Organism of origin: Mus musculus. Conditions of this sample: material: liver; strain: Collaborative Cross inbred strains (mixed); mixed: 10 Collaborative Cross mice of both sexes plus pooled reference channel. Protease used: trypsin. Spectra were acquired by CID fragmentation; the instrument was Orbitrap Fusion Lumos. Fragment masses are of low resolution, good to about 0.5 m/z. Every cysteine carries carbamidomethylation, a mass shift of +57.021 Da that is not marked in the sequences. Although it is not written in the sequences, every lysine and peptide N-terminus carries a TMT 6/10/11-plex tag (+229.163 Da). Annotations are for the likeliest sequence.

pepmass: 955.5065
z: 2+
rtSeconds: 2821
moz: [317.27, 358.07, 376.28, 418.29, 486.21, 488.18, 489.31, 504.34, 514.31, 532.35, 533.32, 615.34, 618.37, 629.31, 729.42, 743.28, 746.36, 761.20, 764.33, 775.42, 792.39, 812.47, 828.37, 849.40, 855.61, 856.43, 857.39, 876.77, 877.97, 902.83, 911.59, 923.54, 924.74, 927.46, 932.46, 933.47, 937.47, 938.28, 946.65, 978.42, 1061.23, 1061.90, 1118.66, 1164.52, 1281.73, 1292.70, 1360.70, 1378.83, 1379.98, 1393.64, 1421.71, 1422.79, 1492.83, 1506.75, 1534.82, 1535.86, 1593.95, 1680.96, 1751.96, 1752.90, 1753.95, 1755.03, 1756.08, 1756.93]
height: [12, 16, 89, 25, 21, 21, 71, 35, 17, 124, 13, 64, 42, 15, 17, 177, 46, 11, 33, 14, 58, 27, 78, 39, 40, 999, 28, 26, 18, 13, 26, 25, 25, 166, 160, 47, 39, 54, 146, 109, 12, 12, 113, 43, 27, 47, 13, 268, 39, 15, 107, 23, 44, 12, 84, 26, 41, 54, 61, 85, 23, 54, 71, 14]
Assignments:
376.28: y1 +K
489.31: y2 +I
618.37: y3 +E
746.36: y4 +Q
932.46: y5 +W
1118.66: y7 +GE
1281.73: y8 +Y
1378.83: y9 +P
1492.83: y10 +N
1593.95: y11 +T
317.27: b1 +S
418.29: b2 +T
532.35: b3 +N
792.39: b5 +PY
849.40: b6 +G
978.42: b7 +E
1164.52: b8 +W
1292.70: b9 +Q
1421.71: b10 +E
1534.82: b11 +I
1360.70: y9-H2O
514.31: b3-H2O
775.42: b5-NH3
504.34: a3
764.33: a5
946.65: parent-H2O++
533.32: b3 13C
933.47: y5 13C
1379.98: y9 13C
1422.79: b10 13C
1535.86: b11 13C
Sequences that fit:
1. STNPYGEWQEIK 0.99
Formula: C81[13C]8H134N18[15N]2O26
Monoisotopic mass: 1908.9987 Da
Intensity explained: 46%
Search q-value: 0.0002
From protein: WW domain-binding protein 4 (Wbp4, Q61048)
Location: 291-302
Neutral mass: 1908.998 Da